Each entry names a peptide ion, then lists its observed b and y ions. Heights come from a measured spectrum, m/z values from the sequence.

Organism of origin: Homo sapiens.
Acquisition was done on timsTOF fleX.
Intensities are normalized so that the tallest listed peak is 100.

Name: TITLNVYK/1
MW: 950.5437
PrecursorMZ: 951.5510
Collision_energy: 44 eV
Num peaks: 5
409.245 83 y3+
543.314 70 b5+
636.372 55 y5+
642.382 67 b6+
805.445 100 b7+

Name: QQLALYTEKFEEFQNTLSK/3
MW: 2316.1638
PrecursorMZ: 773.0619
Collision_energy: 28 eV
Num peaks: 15
370.208 44 b3+
441.246 13 b4+
538.293 52 b9++
562.320 23 y5+
611.827 45 b10++
685.851 42 y11++
690.378 18 y6+
717.393 28 b6+
837.446 7 y7+
882.428 43 y14++
938.970 100 y15++
966.489 9 y8+
974.489 48 y16++
1031.031 73 y17++
1095.532 18 y9+

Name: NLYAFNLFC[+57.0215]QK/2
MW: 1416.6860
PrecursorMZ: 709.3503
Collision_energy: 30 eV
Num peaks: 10
391.198 100 b3+
435.202 74 y3+
582.270 60 y4+
695.354 77 y5+
809.397 56 y6+
836.430 85 b7+
956.466 38 y7+
983.499 7 b8+
1027.503 48 y8+
1190.566 34 y9+

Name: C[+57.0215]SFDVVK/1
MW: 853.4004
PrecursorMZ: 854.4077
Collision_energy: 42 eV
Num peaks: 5
345.250 19 y3+
510.165 56 b4+
607.345 64 y5+
609.234 57 b5+
708.302 100 b6+

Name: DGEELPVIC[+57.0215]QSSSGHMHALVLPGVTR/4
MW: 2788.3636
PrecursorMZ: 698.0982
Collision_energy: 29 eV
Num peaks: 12
302.098 79 b3+
431.141 64 b4+
529.309 59 y5+
544.225 69 b5+
642.393 55 y6+
694.385 89 y13++
740.346 34 b7+
824.933 77 y16++
853.430 100 b8+
968.978 98 y18++
1025.520 51 y19++
1062.642 26 y10+

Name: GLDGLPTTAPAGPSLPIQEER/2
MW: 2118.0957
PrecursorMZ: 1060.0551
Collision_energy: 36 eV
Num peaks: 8
456.245 92 b5+
654.346 85 b7+
771.400 94 y6+
826.430 100 b9+
1293.680 68 y12+
1348.711 29 b15+
1364.717 48 y13+
1465.765 73 y14+

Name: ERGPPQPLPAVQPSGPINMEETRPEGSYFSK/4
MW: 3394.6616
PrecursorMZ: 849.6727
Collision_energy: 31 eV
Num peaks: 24
234.145 29 y2+
333.172 55 b6++
381.698 60 b7++
438.240 77 b8++
486.767 40 b9++
522.285 28 b10++
571.819 45 b11++
635.849 68 b12++
665.337 28 b6+
715.333 49 y12++
762.389 5 b7+
837.875 36 y14++
875.473 73 b8+
942.943 52 y16++
971.454 42 y17++
1014.970 36 y18++
1043.563 16 b10+
1063.497 100 y19++
1127.526 40 y20++
1142.632 19 b11+
1177.060 19 y21++
1261.105 32 y23++
1270.690 41 b12+
1317.647 33 y24++

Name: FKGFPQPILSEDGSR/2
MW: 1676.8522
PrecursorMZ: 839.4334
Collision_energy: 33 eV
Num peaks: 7
480.261 95 b4+
650.274 100 y6+
705.372 70 b6+
973.495 77 y9+
1028.593 67 b9+
1101.553 55 y10+
1198.606 39 y11+

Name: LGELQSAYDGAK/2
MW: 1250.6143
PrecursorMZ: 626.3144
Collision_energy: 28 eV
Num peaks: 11
275.171 90 y3+
300.155 55 b3+
541.298 100 b5+
553.262 75 y5+
624.299 25 y6+
628.330 73 b6+
711.331 66 y7+
839.389 62 y8+
952.473 25 y9+
977.457 36 b9+
1138.537 33 y11+